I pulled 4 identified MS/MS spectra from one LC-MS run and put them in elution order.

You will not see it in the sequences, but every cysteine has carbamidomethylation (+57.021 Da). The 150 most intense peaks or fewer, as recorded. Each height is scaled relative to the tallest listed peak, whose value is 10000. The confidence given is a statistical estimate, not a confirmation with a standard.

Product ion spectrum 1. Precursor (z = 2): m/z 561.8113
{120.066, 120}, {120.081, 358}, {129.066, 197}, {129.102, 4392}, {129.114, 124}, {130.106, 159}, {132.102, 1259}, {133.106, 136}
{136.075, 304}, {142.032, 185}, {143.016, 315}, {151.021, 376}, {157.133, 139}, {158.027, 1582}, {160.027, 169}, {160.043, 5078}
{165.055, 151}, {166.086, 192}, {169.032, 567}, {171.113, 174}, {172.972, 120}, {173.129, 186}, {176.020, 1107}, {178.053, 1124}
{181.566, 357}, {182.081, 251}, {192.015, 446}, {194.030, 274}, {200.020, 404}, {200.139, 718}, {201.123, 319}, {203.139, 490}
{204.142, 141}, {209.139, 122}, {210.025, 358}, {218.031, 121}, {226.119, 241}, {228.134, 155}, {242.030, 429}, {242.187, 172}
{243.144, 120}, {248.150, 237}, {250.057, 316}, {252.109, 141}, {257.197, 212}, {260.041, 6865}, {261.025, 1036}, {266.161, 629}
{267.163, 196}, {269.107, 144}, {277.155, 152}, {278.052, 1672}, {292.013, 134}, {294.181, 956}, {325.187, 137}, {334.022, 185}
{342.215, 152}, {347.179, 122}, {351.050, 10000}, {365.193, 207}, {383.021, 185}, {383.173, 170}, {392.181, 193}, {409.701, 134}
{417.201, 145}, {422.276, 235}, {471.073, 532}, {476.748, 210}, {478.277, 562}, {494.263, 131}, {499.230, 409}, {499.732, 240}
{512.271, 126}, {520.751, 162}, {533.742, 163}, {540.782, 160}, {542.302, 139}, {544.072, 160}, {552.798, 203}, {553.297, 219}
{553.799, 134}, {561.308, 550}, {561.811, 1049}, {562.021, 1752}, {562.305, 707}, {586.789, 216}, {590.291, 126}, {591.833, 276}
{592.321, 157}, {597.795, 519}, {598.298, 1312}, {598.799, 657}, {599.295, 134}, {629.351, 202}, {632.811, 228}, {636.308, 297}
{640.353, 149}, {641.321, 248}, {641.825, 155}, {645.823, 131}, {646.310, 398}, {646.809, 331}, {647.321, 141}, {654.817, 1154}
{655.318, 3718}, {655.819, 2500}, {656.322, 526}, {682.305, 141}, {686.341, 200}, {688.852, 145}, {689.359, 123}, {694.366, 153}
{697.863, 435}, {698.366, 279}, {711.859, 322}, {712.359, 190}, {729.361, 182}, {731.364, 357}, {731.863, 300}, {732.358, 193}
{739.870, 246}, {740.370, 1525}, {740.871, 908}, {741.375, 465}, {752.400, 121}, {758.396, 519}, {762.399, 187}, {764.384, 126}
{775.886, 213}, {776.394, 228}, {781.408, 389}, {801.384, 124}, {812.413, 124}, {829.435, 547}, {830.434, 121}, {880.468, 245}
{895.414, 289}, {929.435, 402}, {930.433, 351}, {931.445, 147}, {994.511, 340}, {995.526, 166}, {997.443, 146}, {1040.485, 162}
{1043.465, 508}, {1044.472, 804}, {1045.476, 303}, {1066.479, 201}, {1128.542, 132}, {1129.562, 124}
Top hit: KNVSSLEAKF
Assignment confidence: fairly confident
Elemental formula: C50H83N13O16
Precursor error: -0.0 ppm
Cleavages seen: 8 of 9
Precursor neutral mass: 1121.608 Da
Order not fixed by the main ion series: S5-L6
Fragment assignments:
- 120.08: immonium F
- 166.09: y1
- 226.12: b2-NH3
- 243.14: b2
- 277.16: y2-NH3
- 294.18: y2
- 325.19: b3-NH3
- 342.22: b3
- 494.26: y4
- 552.80: p-H2O^2
- 553.30: p-NH3^2
- 553.80: p-NH3^2+i
- 561.81: p^2
- 629.35: b6
- 694.37: y6
- 758.40: b7
- 764.38: y7-NH3
- 781.41: y7
- 812.41: b8-NH3
- 829.44: b8
- 830.43: b8+i
- 880.47: y8
- 994.51: y9

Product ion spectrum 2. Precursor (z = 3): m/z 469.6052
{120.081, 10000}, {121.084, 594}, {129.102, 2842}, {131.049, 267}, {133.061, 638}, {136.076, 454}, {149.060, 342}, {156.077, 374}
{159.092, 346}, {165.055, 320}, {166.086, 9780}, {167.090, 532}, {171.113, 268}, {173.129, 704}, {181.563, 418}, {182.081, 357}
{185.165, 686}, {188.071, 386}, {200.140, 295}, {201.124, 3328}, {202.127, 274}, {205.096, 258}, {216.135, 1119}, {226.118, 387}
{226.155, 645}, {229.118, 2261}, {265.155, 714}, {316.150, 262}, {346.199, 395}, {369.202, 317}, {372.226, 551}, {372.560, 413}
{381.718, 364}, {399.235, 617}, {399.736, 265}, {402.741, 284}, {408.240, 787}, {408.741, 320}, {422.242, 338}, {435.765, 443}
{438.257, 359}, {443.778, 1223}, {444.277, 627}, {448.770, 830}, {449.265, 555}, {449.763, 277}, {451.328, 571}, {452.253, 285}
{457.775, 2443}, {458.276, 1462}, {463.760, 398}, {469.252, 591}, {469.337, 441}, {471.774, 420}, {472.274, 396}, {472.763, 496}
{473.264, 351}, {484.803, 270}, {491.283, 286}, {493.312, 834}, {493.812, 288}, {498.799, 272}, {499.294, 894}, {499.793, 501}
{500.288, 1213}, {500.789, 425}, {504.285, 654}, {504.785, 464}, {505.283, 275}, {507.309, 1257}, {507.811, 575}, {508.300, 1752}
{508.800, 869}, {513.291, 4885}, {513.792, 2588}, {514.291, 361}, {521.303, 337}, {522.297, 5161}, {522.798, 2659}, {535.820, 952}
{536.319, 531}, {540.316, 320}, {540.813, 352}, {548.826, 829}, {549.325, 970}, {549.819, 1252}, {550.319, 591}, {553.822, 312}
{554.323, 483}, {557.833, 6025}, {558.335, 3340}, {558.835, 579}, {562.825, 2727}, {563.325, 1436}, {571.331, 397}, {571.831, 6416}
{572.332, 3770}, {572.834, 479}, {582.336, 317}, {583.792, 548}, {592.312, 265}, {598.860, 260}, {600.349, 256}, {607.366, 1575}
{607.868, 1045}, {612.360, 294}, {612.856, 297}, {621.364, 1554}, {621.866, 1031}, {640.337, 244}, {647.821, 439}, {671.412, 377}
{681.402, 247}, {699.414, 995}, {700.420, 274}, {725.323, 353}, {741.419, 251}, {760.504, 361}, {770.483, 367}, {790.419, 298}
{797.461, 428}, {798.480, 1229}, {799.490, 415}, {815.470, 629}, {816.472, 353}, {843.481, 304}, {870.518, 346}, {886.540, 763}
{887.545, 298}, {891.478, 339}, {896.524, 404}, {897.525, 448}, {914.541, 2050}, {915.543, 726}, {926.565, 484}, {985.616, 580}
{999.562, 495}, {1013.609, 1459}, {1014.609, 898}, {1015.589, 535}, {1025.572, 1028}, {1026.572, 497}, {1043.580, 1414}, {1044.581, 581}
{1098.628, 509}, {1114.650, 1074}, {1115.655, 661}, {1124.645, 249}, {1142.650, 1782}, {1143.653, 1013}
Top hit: VESKKDRVTVVF
Assignment confidence: confident
Elemental formula: C63H107N17O19
Precursor error: +0.6 ppm
Cleavages seen: 7 of 11
Precursor neutral mass: 1405.794 Da
Order not fixed by the main ion series: V1-E2, K4-R7
Fragment assignments:
- 120.08: immonium F
- 121.08: immonium F+i
- 166.09: y1
- 167.09: y1+i
- 201.12: a2
- 202.13: a2+i
- 216.14: internal SK
- 229.12: b2
- 265.16: y2
- 316.15: b3
- 372.23: internal KKD
- 422.24: b7^2
- 471.77: b8^2
- 472.27: b8^2+i
- 513.29: b9-H2O^2
- 513.79: b9-H2O^2+i
- 514.29: b9-H2O^2+2i
- 522.30: b9^2
- 522.80: b9^2+i
- 562.83: b10-H2O^2
- 563.33: b10-H2O^2+i
- 571.83: b10^2
- 572.33: b10^2+i
- 572.83: b10^2+2i
- 612.36: b11-H2O^2
- 612.86: b11-NH3^2
- 621.36: b11^2
- 621.87: b11^2+i
- 1015.59: a9
- 1025.57: b9-H2O
- 1026.57: b9-H2O+i
- 1043.58: b9
- 1044.58: b9+i
- 1124.65: b10-H2O
- 1142.65: b10
- 1143.65: b10+i

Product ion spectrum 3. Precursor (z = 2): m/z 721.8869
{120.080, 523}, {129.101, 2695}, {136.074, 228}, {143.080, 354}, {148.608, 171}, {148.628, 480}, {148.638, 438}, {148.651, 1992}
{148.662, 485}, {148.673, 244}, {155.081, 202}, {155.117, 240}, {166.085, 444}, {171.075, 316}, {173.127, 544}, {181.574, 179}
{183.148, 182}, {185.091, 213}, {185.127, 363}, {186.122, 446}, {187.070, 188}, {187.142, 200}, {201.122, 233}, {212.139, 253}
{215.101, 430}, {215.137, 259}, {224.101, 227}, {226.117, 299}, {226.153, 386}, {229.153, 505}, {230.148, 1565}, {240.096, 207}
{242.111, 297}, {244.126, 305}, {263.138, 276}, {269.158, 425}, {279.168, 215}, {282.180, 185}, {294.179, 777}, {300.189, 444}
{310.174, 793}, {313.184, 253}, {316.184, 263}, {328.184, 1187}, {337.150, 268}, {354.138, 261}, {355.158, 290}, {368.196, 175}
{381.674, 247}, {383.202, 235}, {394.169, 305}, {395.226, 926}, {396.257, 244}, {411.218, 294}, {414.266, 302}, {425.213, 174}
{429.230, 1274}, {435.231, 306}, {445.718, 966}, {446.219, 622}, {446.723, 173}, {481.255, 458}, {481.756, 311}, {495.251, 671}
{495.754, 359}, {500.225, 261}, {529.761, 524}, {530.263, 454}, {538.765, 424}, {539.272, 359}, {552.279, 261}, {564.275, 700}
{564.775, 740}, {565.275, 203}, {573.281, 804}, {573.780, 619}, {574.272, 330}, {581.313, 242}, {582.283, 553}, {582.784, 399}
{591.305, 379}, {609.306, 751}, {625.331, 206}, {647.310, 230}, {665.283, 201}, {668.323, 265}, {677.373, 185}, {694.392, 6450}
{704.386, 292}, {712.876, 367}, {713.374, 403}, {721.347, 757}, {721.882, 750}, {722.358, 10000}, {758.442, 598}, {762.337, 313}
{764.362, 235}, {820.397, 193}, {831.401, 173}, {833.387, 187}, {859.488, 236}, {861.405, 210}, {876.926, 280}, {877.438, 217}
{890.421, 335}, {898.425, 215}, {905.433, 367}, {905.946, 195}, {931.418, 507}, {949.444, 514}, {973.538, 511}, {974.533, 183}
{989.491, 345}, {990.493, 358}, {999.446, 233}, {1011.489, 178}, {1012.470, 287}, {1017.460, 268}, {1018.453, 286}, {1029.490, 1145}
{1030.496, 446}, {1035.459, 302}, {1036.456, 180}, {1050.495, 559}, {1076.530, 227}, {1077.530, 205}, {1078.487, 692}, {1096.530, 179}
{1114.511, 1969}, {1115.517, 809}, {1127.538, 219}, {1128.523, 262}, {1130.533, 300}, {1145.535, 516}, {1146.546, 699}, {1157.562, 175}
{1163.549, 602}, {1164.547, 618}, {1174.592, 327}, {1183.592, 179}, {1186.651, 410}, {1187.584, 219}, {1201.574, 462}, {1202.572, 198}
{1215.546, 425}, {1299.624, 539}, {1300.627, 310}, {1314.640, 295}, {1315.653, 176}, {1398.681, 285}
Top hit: KLATPTYGDLNHL
Assignment confidence: fairly confident
Elemental formula: C65H103N17O20
Precursor error: +1.9 ppm
Cleavages seen: 7 of 12
Precursor neutral mass: 1441.759 Da
Order not fixed by the main ion series: P5-Y7, G8-L10, H12-L13
Fragment assignments:
- 136.07: immonium Y
- 269.16: y2
- 383.20: y3
- 396.26: b4-H2O
- 414.27: b4
- 668.32: y6
- 712.88: p-H2O^2
- 713.37: p-H2O^2+i
- 721.88: p^2
- 1011.49: y9-H2O
- 1012.47: y9-NH3
- 1029.49: y9
- 1030.50: y9+i
- 1130.53: y10
- 1157.56: b11-NH3
- 1174.59: b11
- 1201.57: y11
- 1202.57: y11+i
- 1314.64: y12
- 1315.65: y12+i

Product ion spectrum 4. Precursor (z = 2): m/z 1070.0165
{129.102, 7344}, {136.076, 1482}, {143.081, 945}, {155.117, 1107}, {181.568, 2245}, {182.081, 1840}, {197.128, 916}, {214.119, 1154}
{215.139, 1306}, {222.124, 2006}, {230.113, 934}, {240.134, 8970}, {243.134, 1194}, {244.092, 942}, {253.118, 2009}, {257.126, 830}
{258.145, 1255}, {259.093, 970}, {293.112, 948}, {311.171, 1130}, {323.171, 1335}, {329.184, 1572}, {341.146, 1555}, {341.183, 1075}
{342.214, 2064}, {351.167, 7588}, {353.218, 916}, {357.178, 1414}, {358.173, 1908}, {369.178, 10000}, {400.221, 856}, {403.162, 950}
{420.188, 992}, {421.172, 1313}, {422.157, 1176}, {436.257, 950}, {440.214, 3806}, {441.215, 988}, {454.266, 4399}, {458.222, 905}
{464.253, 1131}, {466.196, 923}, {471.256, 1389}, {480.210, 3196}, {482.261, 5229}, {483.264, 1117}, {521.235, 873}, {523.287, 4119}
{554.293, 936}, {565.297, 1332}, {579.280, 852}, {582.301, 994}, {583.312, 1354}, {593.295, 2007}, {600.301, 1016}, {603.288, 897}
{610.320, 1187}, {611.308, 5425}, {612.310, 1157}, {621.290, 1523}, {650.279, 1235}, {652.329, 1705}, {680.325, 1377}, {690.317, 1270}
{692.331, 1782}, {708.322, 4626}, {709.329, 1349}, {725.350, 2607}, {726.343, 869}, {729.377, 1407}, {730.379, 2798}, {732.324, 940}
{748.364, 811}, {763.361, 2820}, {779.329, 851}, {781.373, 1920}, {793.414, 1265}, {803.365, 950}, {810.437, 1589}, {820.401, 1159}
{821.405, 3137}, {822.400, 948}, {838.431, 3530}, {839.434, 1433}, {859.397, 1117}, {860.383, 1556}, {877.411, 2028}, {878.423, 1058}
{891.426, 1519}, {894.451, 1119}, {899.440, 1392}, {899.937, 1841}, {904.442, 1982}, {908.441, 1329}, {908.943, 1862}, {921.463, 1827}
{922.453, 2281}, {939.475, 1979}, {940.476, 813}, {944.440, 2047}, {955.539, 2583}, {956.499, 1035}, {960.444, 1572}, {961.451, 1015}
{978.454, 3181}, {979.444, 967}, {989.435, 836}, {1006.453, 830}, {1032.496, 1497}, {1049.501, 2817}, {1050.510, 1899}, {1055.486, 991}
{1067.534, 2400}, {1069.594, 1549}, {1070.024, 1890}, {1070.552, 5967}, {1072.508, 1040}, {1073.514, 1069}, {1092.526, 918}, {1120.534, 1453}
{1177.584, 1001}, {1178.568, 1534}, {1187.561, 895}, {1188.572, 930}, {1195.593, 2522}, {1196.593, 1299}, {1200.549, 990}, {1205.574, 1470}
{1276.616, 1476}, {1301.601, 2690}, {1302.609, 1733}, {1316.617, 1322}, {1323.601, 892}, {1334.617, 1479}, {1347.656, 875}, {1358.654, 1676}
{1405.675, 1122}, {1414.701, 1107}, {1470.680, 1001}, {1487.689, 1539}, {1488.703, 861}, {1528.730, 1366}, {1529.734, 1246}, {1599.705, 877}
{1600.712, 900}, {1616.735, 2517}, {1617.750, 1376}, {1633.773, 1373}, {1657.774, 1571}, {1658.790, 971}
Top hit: [-17.0265]-QKEIENLTQQYEEKAAAY
Assignment confidence: confident
Elemental formula: C94H143N23O34
Precursor error: +0.8 ppm
Cleavages seen: 15 of 17
Precursor neutral mass: 2138.018 Da
Order not fixed by the main ion series: Q1-K2, K14-A15
Fragment assignments:
- 136.08: immonium Y
- 143.08: internal AA
- 182.08: y1
- 197.13: internal LT-H2O
- 214.12: internal AAA
- 215.14: internal LT
- 222.12: b2-H2O
- 230.11: internal TQ
- 240.13: b2
- 243.13: internal EI
- 244.09: internal EN
- 253.12: y2
- 257.13: internal QQ
- 258.15: internal KE
- 259.09: internal EE
- 293.11: internal YE
- 311.17: internal NLT-H2O
- 329.18: internal NLT
- 341.18: a3
- 342.21: internal KAAA
- 351.17: b3-H2O
- 357.18: internal IEN
- 358.17: internal TQQ
- 369.18: b3
- 400.22: internal EKAA
- 403.16: internal QYE-H2O
- 420.19: internal QQY
- 421.17: internal QYE
- 422.16: internal YEE
- 454.27: a4
- 458.22: internal ENLT
- 464.25: b4-H2O
- 471.26: internal LTQQ
- 482.26: b4
- 483.26: b4+i
- 521.24: internal TQQY
- 523.29: y5
- 583.31: a5
- 593.30: b5-H2O
- 611.31: b5
- 612.31: b5+i
- 652.33: y6
- 708.32: b6-NH3
- 709.33: b6-NH3+i
- 725.35: b6
- 763.36: y7-H2O
- 781.37: y7
- 810.44: a7
- 821.41: b7-NH3
- 838.43: b7
- 839.43: b7+i
- 877.41: y15-NH3^2
- 899.44: b15-H2O^2
- 899.94: b15-NH3^2
- 908.44: b15^2
- 908.94: b15^2+i
- 921.46: b8-H2O
- 922.45: b8-NH3
- 939.48: b8
- 940.48: b8+i
- 944.44: y8
- 1067.53: b9
- 1072.51: y9
- 1073.51: y9+i
- 1177.58: b10-H2O
- 1178.57: b10-NH3
- 1195.59: b10
- 1196.59: b10+i
- 1200.55: y10
- 1301.60: y11
- 1302.61: y11+i
- 1358.65: b11
- 1414.70: y12
- 1470.68: b12-NH3
- 1487.69: b12
- 1488.70: b12+i
- 1528.73: y13
- 1529.73: y13+i
- 1599.71: b13-NH3
- 1600.71: b13-NH3+i
- 1616.74: b13
- 1617.75: b13+i
- 1657.77: y14
- 1658.79: y14+i

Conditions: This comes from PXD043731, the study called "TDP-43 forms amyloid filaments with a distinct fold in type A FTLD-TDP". Taxon: Homo sapiens. The digesting enzyme was chymotrypsin. Tandem mass spectra were obtained on Orbitrap Eclipse by means of HCD fragmentation.